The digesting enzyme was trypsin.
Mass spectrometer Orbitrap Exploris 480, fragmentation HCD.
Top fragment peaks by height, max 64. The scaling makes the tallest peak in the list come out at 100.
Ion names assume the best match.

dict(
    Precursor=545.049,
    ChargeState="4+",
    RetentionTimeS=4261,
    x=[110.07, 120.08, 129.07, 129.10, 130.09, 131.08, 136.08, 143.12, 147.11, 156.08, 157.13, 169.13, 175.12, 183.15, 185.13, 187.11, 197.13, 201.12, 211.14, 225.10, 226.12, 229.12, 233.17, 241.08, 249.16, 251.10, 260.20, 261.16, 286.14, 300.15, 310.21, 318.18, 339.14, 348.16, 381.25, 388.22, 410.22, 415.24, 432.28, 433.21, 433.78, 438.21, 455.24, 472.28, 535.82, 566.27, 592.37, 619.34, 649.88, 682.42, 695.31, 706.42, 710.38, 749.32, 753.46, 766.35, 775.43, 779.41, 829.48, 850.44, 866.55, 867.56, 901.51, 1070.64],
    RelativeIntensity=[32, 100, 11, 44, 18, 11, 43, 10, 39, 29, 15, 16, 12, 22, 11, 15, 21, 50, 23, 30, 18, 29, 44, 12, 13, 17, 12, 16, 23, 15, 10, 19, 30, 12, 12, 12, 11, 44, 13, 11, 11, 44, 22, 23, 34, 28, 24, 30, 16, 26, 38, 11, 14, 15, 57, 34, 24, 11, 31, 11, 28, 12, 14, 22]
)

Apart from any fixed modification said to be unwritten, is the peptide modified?
No, none.

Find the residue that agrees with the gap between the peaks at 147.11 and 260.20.
The gap is 113.09, which matches leucine or isoleucine (L/I), residue mass 113.08.

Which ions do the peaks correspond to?
y1 147.11
y2 260.20
y4 432.28
y6 682.42
y7 753.46
y8 866.55
y8++ 433.78
y10 1070.64
y10++ 535.82
y11++ 592.37
y12++ 649.88
y13++ 706.42
b2 225.10
b3 339.14
b4 438.21
b5 566.27
b6 695.31
b6++ 348.16
b7 766.35
y1-H2O 129.10
y1-NH3 130.09
b7-NH3 749.32
a4 410.22
int(AL-CO) 157.13
int(AL) 185.13
int(LD-CO) 201.12
int(LD) 229.12
int(FI-CO) 233.17
int(FI) 261.16
int(DLG) 286.14
int(ALD) 300.15
int(LGF) 318.18
int(DLGF) 433.21
immonium H 110.07
immonium F 120.08

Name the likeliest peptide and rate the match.
* SHNVQEALDLGFIAHLATIK: 99%

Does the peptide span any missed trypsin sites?
No, none.

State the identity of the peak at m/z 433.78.
The ion observed at m/z 433.78 is y8++. It represents the last 8 residues (IAHLATIK), charge 2+.